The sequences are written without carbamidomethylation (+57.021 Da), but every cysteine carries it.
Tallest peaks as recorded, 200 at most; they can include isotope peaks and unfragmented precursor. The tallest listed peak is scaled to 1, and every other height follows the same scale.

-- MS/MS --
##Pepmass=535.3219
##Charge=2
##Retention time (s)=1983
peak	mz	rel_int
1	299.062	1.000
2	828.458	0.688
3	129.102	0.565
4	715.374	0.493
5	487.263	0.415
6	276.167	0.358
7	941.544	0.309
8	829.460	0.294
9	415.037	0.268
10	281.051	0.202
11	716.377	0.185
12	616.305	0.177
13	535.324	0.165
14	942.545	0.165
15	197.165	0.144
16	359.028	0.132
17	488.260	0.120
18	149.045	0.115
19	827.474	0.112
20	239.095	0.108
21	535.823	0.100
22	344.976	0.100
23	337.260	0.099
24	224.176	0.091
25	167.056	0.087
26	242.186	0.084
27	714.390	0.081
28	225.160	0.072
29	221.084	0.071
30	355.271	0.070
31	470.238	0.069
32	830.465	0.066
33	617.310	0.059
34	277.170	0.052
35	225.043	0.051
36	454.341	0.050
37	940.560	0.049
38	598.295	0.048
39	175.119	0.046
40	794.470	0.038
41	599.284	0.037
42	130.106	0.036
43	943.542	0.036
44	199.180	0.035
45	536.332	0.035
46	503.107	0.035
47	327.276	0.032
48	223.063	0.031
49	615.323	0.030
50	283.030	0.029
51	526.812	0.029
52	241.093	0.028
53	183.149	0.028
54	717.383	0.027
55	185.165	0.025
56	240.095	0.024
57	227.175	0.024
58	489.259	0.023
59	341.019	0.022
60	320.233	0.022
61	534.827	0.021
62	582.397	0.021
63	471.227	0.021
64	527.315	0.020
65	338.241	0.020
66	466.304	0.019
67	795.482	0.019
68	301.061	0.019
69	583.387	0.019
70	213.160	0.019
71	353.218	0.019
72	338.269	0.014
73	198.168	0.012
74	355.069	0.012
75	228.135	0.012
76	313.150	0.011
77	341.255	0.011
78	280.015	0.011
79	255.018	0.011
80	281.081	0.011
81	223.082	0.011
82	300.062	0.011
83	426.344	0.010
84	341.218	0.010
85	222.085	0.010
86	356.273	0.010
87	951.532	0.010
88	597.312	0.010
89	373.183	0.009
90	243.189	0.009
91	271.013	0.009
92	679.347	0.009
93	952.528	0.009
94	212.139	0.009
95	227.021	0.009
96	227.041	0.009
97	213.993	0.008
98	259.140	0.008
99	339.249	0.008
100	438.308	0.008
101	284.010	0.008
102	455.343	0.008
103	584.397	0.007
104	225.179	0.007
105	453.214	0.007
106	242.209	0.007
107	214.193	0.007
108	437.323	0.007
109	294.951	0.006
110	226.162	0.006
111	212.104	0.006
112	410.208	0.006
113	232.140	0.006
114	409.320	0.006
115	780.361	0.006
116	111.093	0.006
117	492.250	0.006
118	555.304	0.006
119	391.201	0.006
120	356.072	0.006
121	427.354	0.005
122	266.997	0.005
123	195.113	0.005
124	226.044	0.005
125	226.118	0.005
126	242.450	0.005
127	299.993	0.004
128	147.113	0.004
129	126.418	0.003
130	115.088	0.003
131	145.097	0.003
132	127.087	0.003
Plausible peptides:
- KLIVQ(deam)PNTR | 0.90
- KLIVQPN(deam)TR | 0.10
Theoretical neutral mass: 1068.6291 Da
Mass error: +0.1 ppm
Bond coverage: 7 of 8
From protein: Dipeptidyl peptidase 3 (DPP3, Q9NY33)
Neutral mass: 1068.629 Da
Annotation for the first candidate: y1 175.119, internal IV-28 185.165, internal LI-28 199.180, internal PN 212.104, internal IV 213.160, a2 214.193, b2-18 224.176, b2-17 225.160, b2-18 13C 225.179, internal LI 227.175, b2 242.186, b2 13C 243.189, y2-17 259.140, y2 276.167, y2 13C 277.170, internal PNT 313.150, a3 327.276, b3-18 337.260, b3-17 338.241, b3 355.271, b3 13C 356.273, y3-17 373.183, a4 426.344, b4 454.341, b4 13C 455.343, y4-17 470.238, y4 487.263, precursor-17^2+ 526.812, precursor-17^2+ 13C 527.315, precursor^2+ 535.324, precursor^2+ 13C 535.823, b5 583.387, y5-18 598.295, y5-17 599.284, y5 616.305, y5 13C 617.310, y6 715.374, y6 13C 716.377, y6 13C2 717.383, y7 828.458, y7 13C 829.460, y7 13C2 830.465, y8 941.544, y8 13C 942.545, y8 13C2 943.542

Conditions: The specimen is from Homo sapiens. Protease for the digest: trypsin. The peptide ions were fragmented by HCD.